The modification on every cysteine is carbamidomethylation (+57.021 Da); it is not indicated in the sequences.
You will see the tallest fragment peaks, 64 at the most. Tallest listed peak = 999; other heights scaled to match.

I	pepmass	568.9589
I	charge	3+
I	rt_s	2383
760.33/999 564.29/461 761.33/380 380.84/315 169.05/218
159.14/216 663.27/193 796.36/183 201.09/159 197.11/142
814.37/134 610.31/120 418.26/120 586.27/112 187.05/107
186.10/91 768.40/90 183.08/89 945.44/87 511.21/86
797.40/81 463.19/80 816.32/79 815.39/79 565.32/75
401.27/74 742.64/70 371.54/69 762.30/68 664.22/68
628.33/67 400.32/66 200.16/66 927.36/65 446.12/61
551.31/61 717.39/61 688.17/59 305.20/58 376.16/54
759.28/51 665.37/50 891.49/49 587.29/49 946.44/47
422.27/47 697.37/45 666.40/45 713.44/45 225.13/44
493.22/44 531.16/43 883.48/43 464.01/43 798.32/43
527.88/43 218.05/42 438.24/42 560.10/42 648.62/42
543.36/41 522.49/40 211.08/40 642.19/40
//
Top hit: EVGKDVWMPVTSASAK, 0.99
Theoretical neutral mass: 1703.8553 Da | Intensity explained: 62% | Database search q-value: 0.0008 | Protein: Titin (TTN, Q8WZ42) | Protein positions: 17880-17895 | Species: Homo sapiens | Measured neutral mass: 1703.855 Da | Residues whose order the peaks leave open: E1-V6, A15-K16
Fragment annotation: {"760.33": "y8", "564.29": "y6", "761.33": "y8 13C", "380.84": "y8++", "159.14": "W immonium", "663.27": "y7", "796.36": "b7-H2O", "201.09": "a2 or y2-NH3", "814.37": "b7", "610.31": "b6-H2O", "945.44": "b8", "511.21": "b5-H2O", "797.40": "b7-H2O 13C", "463.19": "y5", "815.39": "b7 13C", "565.32": "y6 13C", "664.22": "y7 13C", "628.33": "b6", "927.36": "b8-H2O", "305.20": "y3", "376.16": "y4", "891.49": "y9", "946.44": "b8 13C", "218.05": "y2", "211.08": "b2-H2O"}

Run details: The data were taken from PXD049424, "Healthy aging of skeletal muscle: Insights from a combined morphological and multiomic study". Taxon: Homo sapiens. Label-free proteomic profiling of healthy human skeletal muscle biopsies from two groups, to describe molecular differences in muscle under physiological conditions. The proteomes of the two groups were compared as part of a combined morphological, transcriptomic and proteomic study. Sample details: material: skeletal muscle biopsy; clinical group: healthy (no neuromuscular disorder); extract: whole tissue protein lysate, tryptic digest. Peptides were produced with trypsin as the protease. MS2 spectra: HCD, acquired on Orbitrap Fusion Lumos. Fragment masses are of low resolution, good to about 0.5 m/z.